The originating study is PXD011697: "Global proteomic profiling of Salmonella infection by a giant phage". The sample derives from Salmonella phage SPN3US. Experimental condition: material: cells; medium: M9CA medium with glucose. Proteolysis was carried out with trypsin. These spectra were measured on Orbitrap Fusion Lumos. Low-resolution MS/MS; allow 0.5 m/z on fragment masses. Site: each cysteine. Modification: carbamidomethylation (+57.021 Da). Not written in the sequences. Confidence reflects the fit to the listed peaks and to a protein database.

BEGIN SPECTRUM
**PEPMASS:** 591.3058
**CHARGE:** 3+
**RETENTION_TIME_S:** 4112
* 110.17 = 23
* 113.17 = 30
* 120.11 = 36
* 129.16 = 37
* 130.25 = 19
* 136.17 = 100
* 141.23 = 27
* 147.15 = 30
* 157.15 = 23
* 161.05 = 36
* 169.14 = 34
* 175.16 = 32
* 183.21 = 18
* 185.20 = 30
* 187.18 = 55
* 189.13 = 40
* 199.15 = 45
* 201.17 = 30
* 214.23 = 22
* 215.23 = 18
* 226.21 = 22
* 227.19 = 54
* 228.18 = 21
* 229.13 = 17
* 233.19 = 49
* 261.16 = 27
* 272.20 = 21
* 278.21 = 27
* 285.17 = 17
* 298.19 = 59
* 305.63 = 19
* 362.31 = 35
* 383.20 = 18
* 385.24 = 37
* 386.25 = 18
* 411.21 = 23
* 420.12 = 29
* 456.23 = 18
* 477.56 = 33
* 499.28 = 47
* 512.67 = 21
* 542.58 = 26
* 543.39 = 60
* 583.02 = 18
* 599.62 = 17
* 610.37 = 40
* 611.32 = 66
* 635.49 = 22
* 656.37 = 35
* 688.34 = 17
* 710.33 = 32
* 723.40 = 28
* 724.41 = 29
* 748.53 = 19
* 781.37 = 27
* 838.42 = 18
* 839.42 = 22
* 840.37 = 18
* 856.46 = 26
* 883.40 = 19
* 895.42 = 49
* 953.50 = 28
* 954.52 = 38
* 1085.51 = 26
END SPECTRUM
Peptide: YNPEALMN(deam)DLPKPLR [probable]
Elemental formula: C79H126N20O24S
Monoisotopic mass: 1770.8975 Da
Precursor mass error: -1.1 ppm
Matched intensity: 27%
Cleavages seen: 9 of 14
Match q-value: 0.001
Observed mass: 1770.896 Da
Order not fixed by the main ion series: Y1-N2, P3-A5, P11-K12, P13-L14
Assigned peaks: Imm-Y = 136.17 | y13^3+ = 499.28 | y5 = 610.37 | y3 = 385.24 | y9^3+ or y6^2+ = 362.31 | y8^2+ = 477.56 | y1 = 175.16 | y7^2+ = 420.12 | y6 = 723.40 | y8 = 953.50 | b2 = 278.21 | b2-17 = 261.16 | y1-18 = 157.15 | y7 = 838.42 | y10^2+ = 599.62 | b6 = 688.34